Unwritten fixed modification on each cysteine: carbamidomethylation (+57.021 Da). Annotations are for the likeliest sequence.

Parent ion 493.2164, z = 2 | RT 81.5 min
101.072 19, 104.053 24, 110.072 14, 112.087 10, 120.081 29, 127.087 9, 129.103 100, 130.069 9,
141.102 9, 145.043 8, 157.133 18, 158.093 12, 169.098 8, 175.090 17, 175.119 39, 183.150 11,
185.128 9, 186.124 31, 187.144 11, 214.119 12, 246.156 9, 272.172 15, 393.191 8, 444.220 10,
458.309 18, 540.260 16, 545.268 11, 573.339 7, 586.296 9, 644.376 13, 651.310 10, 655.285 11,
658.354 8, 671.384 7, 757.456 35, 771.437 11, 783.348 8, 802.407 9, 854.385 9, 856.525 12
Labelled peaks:
y1 +R 175.119
y3 +SM 393.191
y4 +F 540.260
y5 +D 655.285
y6 +Q 783.348
y7 +A 854.385
y1-NH3 158.093
a2 175.090
imm. Q 101.072
imm. M 104.053
imm. R-NH3 112.087
imm. F 120.081
Top candidate: MAQDFSMR
Assignment confidence: 0.99
Other possibilities: n/a
Precursor mass error: +2.6 ppm; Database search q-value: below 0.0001; Protein's organism: Bordetella bronchiseptica; Precursor neutral mass: 984.418 Da; Residues the ladder does not order: S6-M7
Further peaks fit a co-eluting peptide: KVLADLAVR (2+), giving y4 458.309, y5 573.339, y6 644.376, y7 757.456, y8 856.525

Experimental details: Species of origin: Bordetella bronchiseptica. French press lysis; ultracentrifugation into soluble and insoluble fractions; short SDS-PAGE stacking, one gel slice per sample, in-gel trypsin digestion; nanoLC C18 500 mm, 170 min gradient; Q Exactive HCD top-15 DDA. Recorded for this sample: material: cells; medium: Stainer-Scholte medium. Enzymatic digestion was performed using trypsin. Spectrometer: Q Exactive.